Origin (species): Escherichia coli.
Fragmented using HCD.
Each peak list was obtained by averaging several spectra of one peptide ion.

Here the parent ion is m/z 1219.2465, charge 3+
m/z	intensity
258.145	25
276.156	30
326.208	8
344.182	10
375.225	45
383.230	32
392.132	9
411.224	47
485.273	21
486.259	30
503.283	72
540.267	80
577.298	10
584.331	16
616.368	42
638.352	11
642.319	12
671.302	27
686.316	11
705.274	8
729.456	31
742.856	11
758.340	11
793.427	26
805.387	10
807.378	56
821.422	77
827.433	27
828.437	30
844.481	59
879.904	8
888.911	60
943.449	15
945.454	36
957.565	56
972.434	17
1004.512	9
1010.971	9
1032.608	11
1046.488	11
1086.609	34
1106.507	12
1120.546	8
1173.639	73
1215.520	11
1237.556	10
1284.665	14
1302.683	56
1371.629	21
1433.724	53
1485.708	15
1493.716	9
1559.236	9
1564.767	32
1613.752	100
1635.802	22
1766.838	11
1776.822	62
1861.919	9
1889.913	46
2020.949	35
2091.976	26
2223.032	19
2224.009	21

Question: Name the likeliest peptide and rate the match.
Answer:
  Q(pyro)SVLEMSDVNERLEYLMAMMESEIDLLQVEK (confidence 99%)

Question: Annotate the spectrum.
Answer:
- 258.145: y2-18
- 276.156: y2
- 375.225: y3
- 383.230: a4
- 392.132: int(MME)
- 411.224: b4
- 485.273: y4-18
- 486.259: y4-17
- 503.283: y4
- 540.267: b5
- 616.368: y5
- 671.302: b6
- 686.316: b12^2+
- 729.456: y6
- 742.856: b13^2+
- 758.340: b7
- 807.378: b14^2+
- 844.481: y7
- 879.904: b15-18^2+
- 888.911: b15^2+
- 945.454: b16^2+
- 957.565: y8
- 972.434: b9
- 1010.971: b17^2+
- 1046.488: b18^2+
- 1086.609: y9
- 1173.639: y10
- 1215.520: b11
- 1284.665: y11-18
- 1302.683: y11
- 1371.629: b12
- 1433.724: y12
- 1564.767: y13
- 1613.752: b14
- 1635.802: y14
- 1766.838: y15
- 1776.822: b15
- 1861.919: y16-18
- 1889.913: b16
- 2020.949: b17
- 2091.976: b18
- 2223.032: b19
- 2224.009: b19 isotope

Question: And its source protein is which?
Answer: Lon protease (lon, P0A9M0), residues 181 to 211.

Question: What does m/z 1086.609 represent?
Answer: Identity of m/z 1086.609: y9 - the last 9 residues (EIDLLQVEK), charge 1+.

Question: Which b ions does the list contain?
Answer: b4, b5, b6, b7, b9, b11, b12, b13, b14, b15, b16, b17, b18 and b19.